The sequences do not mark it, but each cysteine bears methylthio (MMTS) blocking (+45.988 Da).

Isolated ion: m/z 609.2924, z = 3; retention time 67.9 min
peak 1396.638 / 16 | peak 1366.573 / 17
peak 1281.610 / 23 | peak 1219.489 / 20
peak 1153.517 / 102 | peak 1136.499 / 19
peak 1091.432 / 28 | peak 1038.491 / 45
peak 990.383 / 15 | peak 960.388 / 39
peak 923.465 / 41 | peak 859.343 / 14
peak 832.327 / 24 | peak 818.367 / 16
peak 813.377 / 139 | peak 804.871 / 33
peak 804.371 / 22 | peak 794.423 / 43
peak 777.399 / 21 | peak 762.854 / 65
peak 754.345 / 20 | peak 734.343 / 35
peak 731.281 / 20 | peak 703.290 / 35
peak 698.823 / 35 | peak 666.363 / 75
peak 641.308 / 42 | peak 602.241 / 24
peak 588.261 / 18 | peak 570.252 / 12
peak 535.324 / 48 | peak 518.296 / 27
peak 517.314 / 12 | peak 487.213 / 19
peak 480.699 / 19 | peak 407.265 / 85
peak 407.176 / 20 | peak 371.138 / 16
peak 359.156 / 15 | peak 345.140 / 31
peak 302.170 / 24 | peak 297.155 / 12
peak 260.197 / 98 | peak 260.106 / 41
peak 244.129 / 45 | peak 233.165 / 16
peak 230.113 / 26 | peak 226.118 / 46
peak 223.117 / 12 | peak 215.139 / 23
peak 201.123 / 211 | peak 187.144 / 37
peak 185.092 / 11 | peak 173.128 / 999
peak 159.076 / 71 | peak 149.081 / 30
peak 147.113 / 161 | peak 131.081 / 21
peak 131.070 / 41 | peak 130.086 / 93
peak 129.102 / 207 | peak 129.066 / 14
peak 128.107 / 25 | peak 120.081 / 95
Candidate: SLTGADKDDEQMQFLK, 0.99
Precursor mass error: -0.6 ppm; Bonds covered: 14 of 15; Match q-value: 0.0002; Organism: Marchantia polymorpha; Observed mass: 1824.855 Da; Residues whose order the peaks leave open: S1-L2
Fragment annotation: 147.113 = y1; 260.197 = y2; 407.265 = y3; 535.324 = y4; 666.363 = y5; 794.423 = y6; 923.465 = y7; 1038.491 = y8; 1153.517 = y9; 1281.610 = y10; 641.308 = y10^2; 1396.638 = y11; 698.823 = y11^2; 734.343 = y12^2; 762.854 = y13^2; 813.377 = y14^2; 201.123 = b2; 302.170 = b3; 129.102 = y1-18; 130.086 = y1-17; 517.314 = y4-18; 518.296 = y4-17; 777.399 = y6-17; 1136.499 = y9-17; 754.345 = y13-17^2; 804.371 = y14-18^2; 173.128 = a2; 129.066 = int GA; 131.081 = int TG-28; 159.076 = int TG; 187.144 = int LT-28; 215.139 = int LT; 230.113 = int TGA; 244.129 = int DK; 260.106 = int QM; 345.140 = int TGAD; 359.156 = int DKD; 407.176 = int MQF; 120.081 = F immonium; 804.871 = y14-18^2 iso1

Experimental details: Derived from Marchantia polymorpha. The digest was prepared with trypsin. MS instrument: Orbitrap Exploris 480 | fragmentation: HCD.